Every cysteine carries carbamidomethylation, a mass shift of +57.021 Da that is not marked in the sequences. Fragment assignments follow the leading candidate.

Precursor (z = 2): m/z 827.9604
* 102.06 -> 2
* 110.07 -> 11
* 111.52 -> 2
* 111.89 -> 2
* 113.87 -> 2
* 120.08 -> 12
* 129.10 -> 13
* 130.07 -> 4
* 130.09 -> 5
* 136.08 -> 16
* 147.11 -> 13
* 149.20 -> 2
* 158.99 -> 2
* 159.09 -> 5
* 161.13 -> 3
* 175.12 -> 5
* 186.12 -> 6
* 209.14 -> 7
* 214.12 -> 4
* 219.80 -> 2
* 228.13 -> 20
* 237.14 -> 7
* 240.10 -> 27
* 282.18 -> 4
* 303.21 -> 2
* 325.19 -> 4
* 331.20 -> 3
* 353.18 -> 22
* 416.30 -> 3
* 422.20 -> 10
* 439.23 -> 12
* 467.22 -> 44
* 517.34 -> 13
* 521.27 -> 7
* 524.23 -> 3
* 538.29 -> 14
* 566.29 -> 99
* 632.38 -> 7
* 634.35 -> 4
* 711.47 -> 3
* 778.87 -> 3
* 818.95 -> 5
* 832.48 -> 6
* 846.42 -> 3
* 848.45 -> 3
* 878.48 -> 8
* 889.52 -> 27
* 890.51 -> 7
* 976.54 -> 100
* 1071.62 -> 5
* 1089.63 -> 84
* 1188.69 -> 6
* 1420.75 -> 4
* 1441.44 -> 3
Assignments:
147.11  y1
303.21  y2
416.30  y3
517.34  y4
632.38  y5
832.48  y7
889.52  y8
976.54  y9
1089.63  y10
1188.69  y11
240.10  b2
353.18  b3
467.22  b4
566.29  b5
129.10  y1-H2O
130.09  y1-NH3
1071.62  y10-H2O
325.19  a3
439.23  a4
538.29  a5
818.95  parent-H2O²⁺
186.12  int. NV-CO
214.12  int. NV
228.13  int. LN
First choice: [Gln->pyro-Glu]-QQLNVLSGTVDTLRK
Confidence: 99%
Molecular formula: C71H123N21O24
Mass error: +0.8 ppm
Backbone bonds with an ion: 12 of 14
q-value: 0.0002

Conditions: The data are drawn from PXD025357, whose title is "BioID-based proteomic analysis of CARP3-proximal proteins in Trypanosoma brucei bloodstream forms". The sample comes from Trypanosoma brucei. Conditions of this sample: material: cells; time: bloodstream form. Digest: trypsin. Instrument | Q Exactive. Note that fragments of known charge are reported as if singly charged.